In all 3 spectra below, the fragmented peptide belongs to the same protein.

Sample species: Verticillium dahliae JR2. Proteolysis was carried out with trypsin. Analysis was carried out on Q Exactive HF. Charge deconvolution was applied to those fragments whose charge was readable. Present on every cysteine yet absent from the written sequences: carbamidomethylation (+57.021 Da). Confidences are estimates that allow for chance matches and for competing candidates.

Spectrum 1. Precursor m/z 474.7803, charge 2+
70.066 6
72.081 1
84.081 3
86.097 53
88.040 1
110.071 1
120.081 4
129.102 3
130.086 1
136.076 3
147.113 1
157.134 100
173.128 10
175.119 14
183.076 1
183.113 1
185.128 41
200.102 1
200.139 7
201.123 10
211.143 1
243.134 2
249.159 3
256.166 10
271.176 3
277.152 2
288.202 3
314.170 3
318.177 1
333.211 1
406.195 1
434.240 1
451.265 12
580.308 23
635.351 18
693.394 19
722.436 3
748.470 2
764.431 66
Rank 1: AIALEYLR
Match confidence: 0.99
Ions assigned: 157.13 a2 | 764.43 y6 | 86.10 L/I immonium | 185.13 b2 | 580.31 y4 | 693.39 y5 | 175.12 y1 | 451.27 y3 | 256.17 b3 | 271.18 y2-NH3 | 314.17 int. ALE | 136.08 Y immonium | 249.16 int. YL-CO | 288.20 y2 | 277.15 int. YL | 243.13 int. LE | 434.24 y3-NH3 | 406.20 int. LEY

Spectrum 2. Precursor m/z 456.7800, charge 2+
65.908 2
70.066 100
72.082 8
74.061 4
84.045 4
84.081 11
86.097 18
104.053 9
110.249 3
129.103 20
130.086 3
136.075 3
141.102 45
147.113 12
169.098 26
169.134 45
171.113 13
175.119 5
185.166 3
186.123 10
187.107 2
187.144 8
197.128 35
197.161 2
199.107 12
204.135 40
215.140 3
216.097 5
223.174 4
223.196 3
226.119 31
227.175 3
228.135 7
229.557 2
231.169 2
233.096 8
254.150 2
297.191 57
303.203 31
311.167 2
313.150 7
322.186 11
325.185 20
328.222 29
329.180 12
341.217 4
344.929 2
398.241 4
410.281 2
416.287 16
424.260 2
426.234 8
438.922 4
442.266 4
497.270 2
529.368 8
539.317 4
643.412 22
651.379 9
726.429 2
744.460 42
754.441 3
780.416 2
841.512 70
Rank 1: APTNLLVGK
Match confidence: 0.99
Ions assigned: 70.07 P immonium | 841.51 y8 | 141.10 a2 | 744.46 y7 | 204.14 y2 | 303.20 y3 | 169.10 b2 | 643.41 y6 | 129.10 y1-H2O | 86.10 L/I immonium | 416.29 y4 | 171.11 int. PT-CO | 147.11 y1 | 329.18 int. TNL | 199.11 int. PT | 84.08 K-NH3 immonium | 186.12 y2-H2O | 72.08 V immonium | 529.37 y5 | 426.23 int. PTNL | 313.15 int. PTN | 228.14 int. NL | 216.10 int. TN | 442.27 int. TNLL | 74.06 T immonium | 341.22 int. NLL | 539.32 int. PTNLL | 227.18 int. LL | 130.09 y1-NH3 | 187.11 y2-NH3 | 497.27 b5

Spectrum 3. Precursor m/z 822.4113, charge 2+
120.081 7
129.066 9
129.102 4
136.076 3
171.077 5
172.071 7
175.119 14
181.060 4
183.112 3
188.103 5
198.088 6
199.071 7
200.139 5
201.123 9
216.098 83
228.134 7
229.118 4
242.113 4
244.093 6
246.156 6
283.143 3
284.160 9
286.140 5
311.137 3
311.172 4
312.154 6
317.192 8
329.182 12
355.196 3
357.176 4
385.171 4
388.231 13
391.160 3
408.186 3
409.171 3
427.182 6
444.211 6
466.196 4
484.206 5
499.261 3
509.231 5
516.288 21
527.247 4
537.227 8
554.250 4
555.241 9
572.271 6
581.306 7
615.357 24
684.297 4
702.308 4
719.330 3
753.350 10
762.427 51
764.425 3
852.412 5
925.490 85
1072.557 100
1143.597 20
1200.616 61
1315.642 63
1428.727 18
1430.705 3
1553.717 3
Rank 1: TNLDGAFYFVQAAAR
Match confidence: 0.98
Ions assigned: 1072.56 y9 | 925.49 y8 | 216.10 b2 | 1315.64 y12 | 1200.62 y11 | 762.43 y7 | 615.36 y6 | 516.29 y5 | 1143.60 y10 | 1428.73 y13 | 175.12 y1 | 388.23 y4 | 329.18 b3 | 129.07 int. GA | 555.24 b6-NH3 | 201.12 int. LD-CO | 317.19 y3 | 228.13 int. NL | 120.08 F immonium | 199.07 b2-NH3 | 246.16 y2 | 427.18 b4-NH3 | 244.09 int. DGA | 444.21 b4 | 572.27 b6 | 198.09 b2-H2O | 312.15 b3-NH3 | 200.14 int. NL-CO | 286.14 int. LDG | 188.10 a2 | 484.21 b5-NH3 | 229.12 int. LD | 702.31 b7-NH3 | 357.18 int. LDGA | 311.17 b3-H2O | 311.14 int. FY | 283.14 int. FY-CO | 136.08 Y immonium | 499.26 y5-NH3 | 719.33 b7 | 391.16 int. DGAF

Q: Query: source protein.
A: Short-chain dehydrogenase (BJF96_g979, A0A2J8CG44).

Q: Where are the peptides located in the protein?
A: APTNLLVGK (2-10), AIALEYLR (24-31), TNLDGAFYFVQAAAR (122-136).

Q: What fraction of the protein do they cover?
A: The peptides include 32 of the 264 residues of the protein (12%).